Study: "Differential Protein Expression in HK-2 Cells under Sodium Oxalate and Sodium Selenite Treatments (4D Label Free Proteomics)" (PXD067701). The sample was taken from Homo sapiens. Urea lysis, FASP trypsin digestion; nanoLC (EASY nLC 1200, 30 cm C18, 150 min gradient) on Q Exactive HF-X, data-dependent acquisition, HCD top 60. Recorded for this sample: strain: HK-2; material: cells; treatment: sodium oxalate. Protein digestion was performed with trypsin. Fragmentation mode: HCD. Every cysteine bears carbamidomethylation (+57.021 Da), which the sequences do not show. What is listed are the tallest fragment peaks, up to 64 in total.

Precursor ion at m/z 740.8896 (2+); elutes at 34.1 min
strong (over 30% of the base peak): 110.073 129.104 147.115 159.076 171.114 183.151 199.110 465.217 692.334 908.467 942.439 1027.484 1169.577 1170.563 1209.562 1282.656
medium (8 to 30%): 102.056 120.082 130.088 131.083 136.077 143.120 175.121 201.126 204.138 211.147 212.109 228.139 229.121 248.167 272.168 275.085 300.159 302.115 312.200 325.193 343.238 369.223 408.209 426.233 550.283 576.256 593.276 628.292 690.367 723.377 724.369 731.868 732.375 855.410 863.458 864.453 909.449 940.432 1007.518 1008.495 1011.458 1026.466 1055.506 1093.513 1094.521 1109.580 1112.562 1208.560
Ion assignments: 147.115 is y1 | 248.167 is y2 | 465.217 is y4 | 593.276 is y5 | 692.334 is y6 | 855.410 is y7 | 942.439 is y8 | 1055.506 is y9 | 1112.562 is y10 | 1169.577 is y11 | 1282.656 is y12 | 690.367 is y13^2 | 199.110 is b2 | 312.200 is b3 | 369.223 is b4 | 426.233 is b5 | 129.104 is y1-H2O | 130.088 is y1-NH3 | 576.256 is y5-NH3 | 1094.521 is y10-H2O | 171.114 is a2 | 731.868 is parent-H2O^2 | 732.375 is parent-NH3^2 | 183.151 is int PI-CO | 201.126 is int LS | 211.147 is int PI | 136.077 is immonium Y
Likeliest peptide: TPIGGLSYVQGCTK
Confidence: high, 99%
Alternative assignments: none in contention
Chemical formula: C64H105N17O21S | Explained intensity: 53% | Backbone bonds with an ion: 12 of 13 | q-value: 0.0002 | Source protein: Medium-chain acyl-CoA ligase ACSF2, mitochondrial (ACSF2, Q96CM8) | Location: 53-66 | Protein's organism: Homo sapiens | Neutral mass: 1479.765 Da | Stretches of unproven order: G11-C12